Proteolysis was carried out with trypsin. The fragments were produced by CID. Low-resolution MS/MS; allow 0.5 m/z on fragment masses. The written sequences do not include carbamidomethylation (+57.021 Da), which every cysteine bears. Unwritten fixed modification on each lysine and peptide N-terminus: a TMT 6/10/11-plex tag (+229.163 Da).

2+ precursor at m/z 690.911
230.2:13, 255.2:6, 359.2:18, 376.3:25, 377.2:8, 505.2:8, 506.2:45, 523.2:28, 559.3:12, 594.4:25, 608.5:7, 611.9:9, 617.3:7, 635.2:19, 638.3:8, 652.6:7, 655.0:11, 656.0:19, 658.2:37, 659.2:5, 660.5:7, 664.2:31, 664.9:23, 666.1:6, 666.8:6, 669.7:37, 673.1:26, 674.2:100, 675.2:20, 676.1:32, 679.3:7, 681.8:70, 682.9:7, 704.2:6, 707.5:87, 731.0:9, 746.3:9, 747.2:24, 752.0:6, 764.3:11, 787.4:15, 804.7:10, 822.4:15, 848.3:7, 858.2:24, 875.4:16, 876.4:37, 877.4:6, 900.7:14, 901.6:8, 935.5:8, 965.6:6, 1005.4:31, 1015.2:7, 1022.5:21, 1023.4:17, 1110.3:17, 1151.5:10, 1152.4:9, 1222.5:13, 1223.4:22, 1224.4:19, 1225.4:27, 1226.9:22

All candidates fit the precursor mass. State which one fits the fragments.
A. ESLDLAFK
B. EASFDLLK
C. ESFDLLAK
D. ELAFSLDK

Option A. b and y ions matched: 13 for A, 5 for B, 6 for C and 4 for D.

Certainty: 99%
Fragment assignments:
359.2,b1
376.3,y1
377.2,y1+i
505.2,y2-H2O
523.2,y2
559.3,b3
594.4,y3
674.2,b4
675.2,b4+i
681.8,p-H2O^2
707.5,y4
787.4,b5
822.4,y5
858.2,b6
935.5,y6
1005.4,b7
1022.5,y7
1023.4,y7+i